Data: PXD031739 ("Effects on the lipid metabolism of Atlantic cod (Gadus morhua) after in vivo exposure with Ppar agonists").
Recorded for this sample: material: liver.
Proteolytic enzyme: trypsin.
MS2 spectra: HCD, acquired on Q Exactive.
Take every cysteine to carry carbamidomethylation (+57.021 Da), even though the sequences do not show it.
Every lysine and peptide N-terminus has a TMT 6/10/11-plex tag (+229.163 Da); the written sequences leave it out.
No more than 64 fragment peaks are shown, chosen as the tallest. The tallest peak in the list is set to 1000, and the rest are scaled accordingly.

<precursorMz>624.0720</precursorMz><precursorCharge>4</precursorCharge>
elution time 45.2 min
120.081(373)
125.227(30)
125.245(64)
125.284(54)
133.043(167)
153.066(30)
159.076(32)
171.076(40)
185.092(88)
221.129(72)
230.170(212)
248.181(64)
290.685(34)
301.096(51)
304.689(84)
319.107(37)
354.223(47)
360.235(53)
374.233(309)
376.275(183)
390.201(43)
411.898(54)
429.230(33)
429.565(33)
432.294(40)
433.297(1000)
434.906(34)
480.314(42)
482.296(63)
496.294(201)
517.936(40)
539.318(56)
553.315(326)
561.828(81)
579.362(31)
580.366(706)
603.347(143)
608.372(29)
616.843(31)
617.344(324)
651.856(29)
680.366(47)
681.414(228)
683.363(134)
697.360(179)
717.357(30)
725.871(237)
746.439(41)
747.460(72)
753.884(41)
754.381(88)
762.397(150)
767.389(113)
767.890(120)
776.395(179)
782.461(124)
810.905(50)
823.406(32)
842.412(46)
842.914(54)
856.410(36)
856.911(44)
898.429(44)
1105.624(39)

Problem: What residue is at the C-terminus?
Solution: Lysine, symbol K.

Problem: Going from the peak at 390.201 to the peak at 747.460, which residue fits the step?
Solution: A residue mass of 357.258, that of lysine (K) with a TMT 6/10/11-plex tag, matches the observed gap of 357.259.

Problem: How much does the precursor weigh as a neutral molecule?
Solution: 2492.259 Da, where the mass equals 4 times (m/z − 1.00728).

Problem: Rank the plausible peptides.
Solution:
1) CKPFNQCGTCTTFGK, probability 0.99

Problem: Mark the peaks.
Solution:
120.081: imm(F)
133.043: imm(C(cam))
159.076: GT internal
230.170: cleaved tag
290.685: y3++
301.096: CGT-H2O internal
319.107: CGT internal
374.233: b2++
376.275: y1
390.201: b1
433.297: y2
496.294: b4++
553.315: b5++
580.366: y3
617.344: b6++
681.414: y4
697.360: b7++
717.357: b8-NH3++
725.871: b8++
747.460: b2
767.389: b9-H2O++
767.890: b9-H2O++ isotope
776.395: b9++
782.461: y5
856.410: b10++
856.911: b10++ isotope
1105.624: b5

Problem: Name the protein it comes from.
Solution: cathepsin X (A0A8C5FMC7), residues 159 to 173.

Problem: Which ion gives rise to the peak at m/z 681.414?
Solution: For m/z 681.414, the assignment is y4: the last 4 residues (TFGK), charge 1+.

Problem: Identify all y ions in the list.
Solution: y1, y2, y3, y4 and y5.

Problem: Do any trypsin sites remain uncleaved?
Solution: It has none.